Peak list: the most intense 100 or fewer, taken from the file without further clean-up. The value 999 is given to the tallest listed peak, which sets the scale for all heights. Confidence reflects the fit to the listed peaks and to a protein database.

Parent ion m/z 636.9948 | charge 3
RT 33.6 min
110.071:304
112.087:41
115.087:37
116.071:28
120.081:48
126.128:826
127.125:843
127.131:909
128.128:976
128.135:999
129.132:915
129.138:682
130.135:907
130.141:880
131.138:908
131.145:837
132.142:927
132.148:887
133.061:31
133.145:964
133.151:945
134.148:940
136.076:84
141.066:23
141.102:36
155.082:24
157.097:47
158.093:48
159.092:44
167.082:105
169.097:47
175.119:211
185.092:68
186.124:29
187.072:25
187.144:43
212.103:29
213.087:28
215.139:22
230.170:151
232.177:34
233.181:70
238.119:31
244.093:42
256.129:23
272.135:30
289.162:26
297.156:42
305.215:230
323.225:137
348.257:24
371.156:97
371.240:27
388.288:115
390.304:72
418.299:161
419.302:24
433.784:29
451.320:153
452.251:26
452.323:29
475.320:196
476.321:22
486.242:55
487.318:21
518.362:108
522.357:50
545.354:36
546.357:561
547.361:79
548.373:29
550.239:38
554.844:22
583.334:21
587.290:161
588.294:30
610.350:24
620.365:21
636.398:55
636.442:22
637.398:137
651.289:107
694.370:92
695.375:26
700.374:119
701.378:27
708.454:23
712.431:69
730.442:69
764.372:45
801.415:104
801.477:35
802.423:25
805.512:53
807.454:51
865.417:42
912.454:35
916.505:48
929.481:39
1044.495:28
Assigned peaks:
m/z 128.14: reporter ion
m/z 128.13: reporter ion
m/z 133.15: reporter ion
m/z 133.15: reporter ion
m/z 134.15: reporter ion
m/z 132.14: reporter ion
m/z 129.13: reporter ion
m/z 127.13: reporter ion
m/z 131.14: reporter ion
m/z 130.14: reporter ion
m/z 132.15: reporter ion
m/z 130.14: reporter ion
m/z 127.13: reporter ion
m/z 131.15: reporter ion
m/z 126.13: reporter ion
m/z 129.14: reporter ion
m/z 546.36: b3
m/z 305.22: cleaved tag
m/z 175.12: y1
m/z 475.32: b2
m/z 418.30: b1
m/z 587.29: y5-CH4SO
m/z 700.37: y6-CH4SO
m/z 518.36: a3
m/z 651.29: y5
m/z 371.16: PSAD internal
m/z 547.36: b3 isotope
m/z 390.30: a1
m/z 712.43: b5-H2O
m/z 730.44: b5
m/z 486.24: y4-CH4SO
m/z 916.51: b7
m/z 158.09: y1-NH3
m/z 764.37: y6
m/z 865.42: y7
m/z 112.09: immonium R-NH3
m/z 929.48: y8-CH4SO
m/z 550.24: y4
m/z 801.48: b6
m/z 238.12: APS-H2O internal
m/z 272.14: y2-NH3
m/z 588.29: y5-CH4SO isotope
m/z 701.38: y6-CH4SO isotope
m/z 289.16: y2
m/z 419.30: b1 isotope
m/z 256.13: APS internal
m/z 476.32: b2 isotope
Suggested sequence: (+304.21)-IGAPSADQTLTNM(+15.99)NR
Confidence: very high, 99%
Calculated mass: 1907.9696 Da | Precursor mass error: -3.7 ppm | Share of listed intensity explained: 86% | Bond coverage: 12 of 14 | From protein: E3 ubiquitin-protein ligase UHRF2 (UHRF2, Q96PU4) | Order taken from the database: P4-S5, N12-M13

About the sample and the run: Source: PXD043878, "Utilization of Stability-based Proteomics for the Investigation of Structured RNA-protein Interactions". Taxon: Homo sapiens. Experimental condition: strain: LNCaP; material: nuclear lysate. Proteins were cut into peptides with trypsin. Mass spectrometer: Orbitrap Exploris 480. Fragmentation method: HCD.